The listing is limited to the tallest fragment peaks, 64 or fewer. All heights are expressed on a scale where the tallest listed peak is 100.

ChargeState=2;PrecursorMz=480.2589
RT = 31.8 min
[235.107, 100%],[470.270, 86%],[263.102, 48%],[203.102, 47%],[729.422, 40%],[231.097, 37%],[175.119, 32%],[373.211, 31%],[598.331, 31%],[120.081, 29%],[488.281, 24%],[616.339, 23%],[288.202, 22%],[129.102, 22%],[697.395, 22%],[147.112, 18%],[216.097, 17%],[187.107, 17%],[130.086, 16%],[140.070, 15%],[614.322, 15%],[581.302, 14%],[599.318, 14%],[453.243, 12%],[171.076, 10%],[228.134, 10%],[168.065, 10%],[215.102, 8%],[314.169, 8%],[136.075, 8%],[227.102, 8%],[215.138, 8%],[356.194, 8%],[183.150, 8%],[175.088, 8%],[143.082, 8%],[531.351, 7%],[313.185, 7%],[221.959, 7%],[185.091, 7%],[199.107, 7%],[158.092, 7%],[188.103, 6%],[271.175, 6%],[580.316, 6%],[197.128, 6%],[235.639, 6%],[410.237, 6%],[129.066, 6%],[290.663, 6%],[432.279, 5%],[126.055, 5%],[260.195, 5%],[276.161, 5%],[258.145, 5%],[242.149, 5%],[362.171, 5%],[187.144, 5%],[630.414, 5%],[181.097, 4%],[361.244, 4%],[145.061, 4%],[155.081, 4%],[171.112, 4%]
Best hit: TELQAELR
Match confidence: 0.99
Formula: C40H70N12O15; Precursor error: -5.3 ppm; Bond coverage: 5 of 7; Protein match: Optic atrophy 3 (Opa3, A0A0U1RPB1); Stretches of unproven order: T1-E2, A5-E6
Peak labels:
[235.107, 100%] ?,[470.270, 86%] y4-H2O,[263.102, 48%] ?,[203.102, 47%] a2,[729.422, 40%] y6,[231.097, 37%] b2,[175.119, 32%] y1,[373.211, 31%] ?,[598.331, 31%] y5-H2O,[120.081, 29%] ?,[488.281, 24%] y4,[616.339, 23%] y5,[288.202, 22%] y2,[129.102, 22%] ?,[697.395, 22%] ?,[147.112, 18%] ?,[216.097, 17%] ?,[187.107, 17%] ?,[130.086, 16%] ?,[140.070, 15%] ?,[614.322, 15%] ?,[581.302, 14%] ?,[599.318, 14%] y5-NH3,[453.243, 12%] ?,[171.076, 10%] ?,[228.134, 10%] ?,[168.065, 10%] ?,[215.102, 8%] ?,[314.169, 8%] internal-AEL,[136.075, 8%] ?,[227.102, 8%] ?,[215.138, 8%] ?,[356.194, 8%] ?,[183.150, 8%] ?,[175.088, 8%] ?,[143.082, 8%] ?,[531.351, 7%] ?,[313.185, 7%] internal-LQA,[221.959, 7%] ?,[185.091, 7%] ?,[199.107, 7%] ?,[158.092, 7%] y1-NH3,[188.103, 6%] ?,[271.175, 6%] y2-NH3,[580.316, 6%] ?,[197.128, 6%] ?,[235.639, 6%] y4-H2O 2+,[410.237, 6%] ?,[129.066, 6%] ?,[290.663, 6%] ?,[432.279, 5%] ?,[126.055, 5%] ?,[260.195, 5%] ?,[276.161, 5%] ?,[258.145, 5%] ?,[242.149, 5%] ?,[362.171, 5%] ?,[187.144, 5%] ?,[630.414, 5%] ?,[181.097, 4%] ?,[361.244, 4%] ?,[145.061, 4%] ?,[155.081, 4%] ?,[171.112, 4%] ?
Looks chimeric with: NTDVVATLK [z=2] - y1 147.112, b2 216.097, y2 260.195, y3 361.244, y4 432.279, y5 531.351, y6 630.414

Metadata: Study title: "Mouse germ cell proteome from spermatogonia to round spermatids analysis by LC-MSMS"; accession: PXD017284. In terms of species, the sample is from Mus musculus. Proteolytic enzyme: trypsin. Mass spectrometer: Q Exactive HF. Fragmentation method: HCD.